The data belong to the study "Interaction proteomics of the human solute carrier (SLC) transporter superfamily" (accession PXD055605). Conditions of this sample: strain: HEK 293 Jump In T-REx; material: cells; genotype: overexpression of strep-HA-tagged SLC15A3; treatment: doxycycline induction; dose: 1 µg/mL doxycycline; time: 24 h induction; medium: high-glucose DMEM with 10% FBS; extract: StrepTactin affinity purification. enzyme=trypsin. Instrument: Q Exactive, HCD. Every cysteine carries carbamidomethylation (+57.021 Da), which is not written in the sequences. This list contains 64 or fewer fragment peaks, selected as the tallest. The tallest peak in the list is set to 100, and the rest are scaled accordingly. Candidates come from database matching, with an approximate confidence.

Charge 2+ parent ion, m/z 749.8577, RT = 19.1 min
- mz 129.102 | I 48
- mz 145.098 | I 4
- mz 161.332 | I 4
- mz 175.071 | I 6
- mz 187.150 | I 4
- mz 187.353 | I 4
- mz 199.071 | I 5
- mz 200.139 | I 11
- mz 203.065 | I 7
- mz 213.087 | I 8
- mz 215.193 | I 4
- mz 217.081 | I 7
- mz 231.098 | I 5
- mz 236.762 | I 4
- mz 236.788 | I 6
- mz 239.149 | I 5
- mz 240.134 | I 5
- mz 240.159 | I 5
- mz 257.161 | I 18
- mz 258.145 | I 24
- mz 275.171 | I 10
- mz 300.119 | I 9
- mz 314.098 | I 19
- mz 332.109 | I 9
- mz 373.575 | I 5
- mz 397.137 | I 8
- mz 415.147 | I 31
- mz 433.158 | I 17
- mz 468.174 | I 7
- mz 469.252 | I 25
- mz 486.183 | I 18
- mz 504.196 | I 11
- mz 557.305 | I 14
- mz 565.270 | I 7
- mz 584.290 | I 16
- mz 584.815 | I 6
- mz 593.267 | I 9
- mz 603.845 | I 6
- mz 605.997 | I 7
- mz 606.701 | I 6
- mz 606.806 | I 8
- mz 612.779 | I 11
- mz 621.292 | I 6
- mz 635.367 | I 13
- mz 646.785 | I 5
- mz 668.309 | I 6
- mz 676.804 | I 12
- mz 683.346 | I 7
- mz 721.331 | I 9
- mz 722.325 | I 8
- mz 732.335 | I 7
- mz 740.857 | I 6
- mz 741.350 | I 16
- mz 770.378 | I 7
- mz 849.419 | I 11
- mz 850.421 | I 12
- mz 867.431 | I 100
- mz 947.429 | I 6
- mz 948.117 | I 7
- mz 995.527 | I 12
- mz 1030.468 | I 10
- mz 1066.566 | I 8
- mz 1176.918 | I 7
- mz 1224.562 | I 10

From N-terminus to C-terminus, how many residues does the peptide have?
14 amino acid residues.

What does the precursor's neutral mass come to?
1497.701 Da [(m/z − 1.00728) × 2].

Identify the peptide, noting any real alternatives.
1) DSETAKPSVN[Deamidated]GHQK	very strong

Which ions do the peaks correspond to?
y1-H2O (129.102); a2 (175.071); int(SE-H2O) (199.071); int(AK) (200.139); b2 (203.065); int(ET-H2O) (213.087); int(SE) (217.081); int(ET) (231.098); y2-H2O (257.161); y2-NH3 (258.145); y2 (275.171); b3-H2O (314.098); b3 (332.109); b4-H2O (415.147); b4 (433.158); y4 (469.252); b5-H2O (486.183); b5 (504.196); int(PSVN[Deamidated]GH) (593.267); b12 2+ (612.779); b13 2+ (676.804); y6 (683.346); p-H2O 2+ (740.857); p-NH3 2+ (741.350); y7 (770.378); y8-H2O (849.419); y8 (867.431); y9 (995.527); b10 (1030.468); y10 (1066.566)

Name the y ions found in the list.
y2, y4, y6, y7, y8, y9 and y10.